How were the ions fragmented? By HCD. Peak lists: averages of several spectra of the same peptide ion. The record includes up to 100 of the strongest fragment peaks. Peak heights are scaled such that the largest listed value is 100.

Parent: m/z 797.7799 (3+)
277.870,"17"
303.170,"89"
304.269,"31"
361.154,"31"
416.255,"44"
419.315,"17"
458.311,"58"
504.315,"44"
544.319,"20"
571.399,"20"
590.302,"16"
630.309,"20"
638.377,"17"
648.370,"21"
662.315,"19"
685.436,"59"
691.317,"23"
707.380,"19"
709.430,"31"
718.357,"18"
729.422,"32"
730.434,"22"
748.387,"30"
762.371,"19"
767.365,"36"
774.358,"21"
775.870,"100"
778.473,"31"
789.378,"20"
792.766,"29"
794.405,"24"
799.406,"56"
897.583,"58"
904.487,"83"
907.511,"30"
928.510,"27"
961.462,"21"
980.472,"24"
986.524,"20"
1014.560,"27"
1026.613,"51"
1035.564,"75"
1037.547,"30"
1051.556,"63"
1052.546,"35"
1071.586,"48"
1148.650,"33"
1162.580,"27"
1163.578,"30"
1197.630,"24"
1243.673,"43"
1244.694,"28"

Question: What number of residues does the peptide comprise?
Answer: Length: 21 residues.

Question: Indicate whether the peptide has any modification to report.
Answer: Yes, it is modified: carbamidomethylation on C12.

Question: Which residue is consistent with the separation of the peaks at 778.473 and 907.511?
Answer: Gap: 129.038 | Match: glutamate (E) | Residue mass: 129.043

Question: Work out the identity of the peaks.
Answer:
y4 458.311
y5 571.399
y6 685.436
b7 778.473
y8 897.583
b8 907.511
y9 1026.613
b9 1035.564
b19++ 1052.546
b10 1148.650
y11 1243.673
y11 M+1 1244.694

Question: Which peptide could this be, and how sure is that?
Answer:
1. LAVHLMLEQLGC[+57.0215]EVINLGIIR (confidence 0.99)

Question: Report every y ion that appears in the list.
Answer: y4, y5, y6, y8, y9 and y11.

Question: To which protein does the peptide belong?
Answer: Molybdopterin molybdenumtransferase (moeA, P12281), residues 207 to 227.

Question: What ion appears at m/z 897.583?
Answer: For m/z 897.583, the assignment is y8: the last 8 residues (VINLGIIR), charge 1+.